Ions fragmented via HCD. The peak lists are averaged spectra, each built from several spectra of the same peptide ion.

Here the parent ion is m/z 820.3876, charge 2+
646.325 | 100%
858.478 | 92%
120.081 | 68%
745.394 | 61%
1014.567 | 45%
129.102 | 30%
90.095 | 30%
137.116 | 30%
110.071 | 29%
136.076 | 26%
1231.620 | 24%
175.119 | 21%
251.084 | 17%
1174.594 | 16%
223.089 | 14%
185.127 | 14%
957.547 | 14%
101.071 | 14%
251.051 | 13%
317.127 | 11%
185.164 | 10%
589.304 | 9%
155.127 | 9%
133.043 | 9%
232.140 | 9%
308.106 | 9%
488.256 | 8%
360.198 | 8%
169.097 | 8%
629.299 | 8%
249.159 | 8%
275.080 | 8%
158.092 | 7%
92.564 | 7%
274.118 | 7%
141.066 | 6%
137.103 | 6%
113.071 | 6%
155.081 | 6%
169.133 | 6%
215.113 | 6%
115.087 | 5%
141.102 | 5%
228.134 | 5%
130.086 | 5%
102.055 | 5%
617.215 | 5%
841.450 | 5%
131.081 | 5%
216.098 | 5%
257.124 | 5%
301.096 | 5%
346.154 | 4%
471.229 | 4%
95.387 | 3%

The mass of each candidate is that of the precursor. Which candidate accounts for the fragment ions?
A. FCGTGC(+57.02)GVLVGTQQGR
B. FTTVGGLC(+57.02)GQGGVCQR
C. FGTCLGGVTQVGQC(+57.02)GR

Option: A; peptide: FCGTGC(+57.02)GVLVGTQQGR. Looking at matched b and y ions, we get 14 for A, 1 for B and 3 for C.

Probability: 99%
Annotated peaks: 101.071 immonium Q, 120.081 immonium F, 133.043 immonium C(cam), 158.092 y1-NH3, 175.119 y1, 215.113 y2-NH3, 216.098 int(GTG), 223.089 a2, 232.140 y2, 251.084 b2, 257.124 int(QQ), 275.080 int(GC(+57.02)G), 308.106 b3, 317.127 int(C(+57.02)GV), 360.198 y3, 471.229 y4-NH3, 488.256 y4, 589.304 y5, 629.299 y6-NH3, 646.325 y6, 745.394 y7, 841.450 y8-NH3, 858.478 y8, 957.547 y9, 1014.567 y10, 1174.594 y11, 1231.620 y12